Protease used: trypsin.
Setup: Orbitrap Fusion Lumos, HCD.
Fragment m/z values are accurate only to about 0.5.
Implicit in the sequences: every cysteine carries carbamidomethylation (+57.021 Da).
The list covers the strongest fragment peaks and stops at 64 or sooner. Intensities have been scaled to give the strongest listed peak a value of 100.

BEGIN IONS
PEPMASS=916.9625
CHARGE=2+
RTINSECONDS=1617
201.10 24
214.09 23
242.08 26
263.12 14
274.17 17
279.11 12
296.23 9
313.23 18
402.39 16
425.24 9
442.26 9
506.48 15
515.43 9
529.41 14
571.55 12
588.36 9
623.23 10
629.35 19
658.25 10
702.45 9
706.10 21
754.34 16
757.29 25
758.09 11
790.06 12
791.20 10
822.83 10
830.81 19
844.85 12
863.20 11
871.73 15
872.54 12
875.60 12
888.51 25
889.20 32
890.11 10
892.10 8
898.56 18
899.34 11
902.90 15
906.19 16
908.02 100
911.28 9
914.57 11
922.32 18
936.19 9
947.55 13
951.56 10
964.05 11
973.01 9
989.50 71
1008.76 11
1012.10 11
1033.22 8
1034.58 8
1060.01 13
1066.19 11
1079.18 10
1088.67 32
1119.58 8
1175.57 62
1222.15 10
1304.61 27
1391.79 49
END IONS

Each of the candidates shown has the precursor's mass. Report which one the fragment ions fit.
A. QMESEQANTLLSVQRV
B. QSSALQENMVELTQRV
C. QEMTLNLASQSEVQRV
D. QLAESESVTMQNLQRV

Select D (QLAESESVTMQNLQRV).

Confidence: 0.99
Peak labels: y2 274.17, y3 402.39, y4 515.43, y5 629.35, y6 757.29, y7 888.51, y8 989.50, y9 1088.67, y10 1175.57, y10^2 588.36, y11 1304.61, y12 1391.79, b2 242.08, b3 313.23, b4 442.26, b5 529.41, b6 658.25, b3-NH3 296.23, b4-NH3 425.24, a2 214.09, prec-H2O^2 908.02, y6 M+1 758.09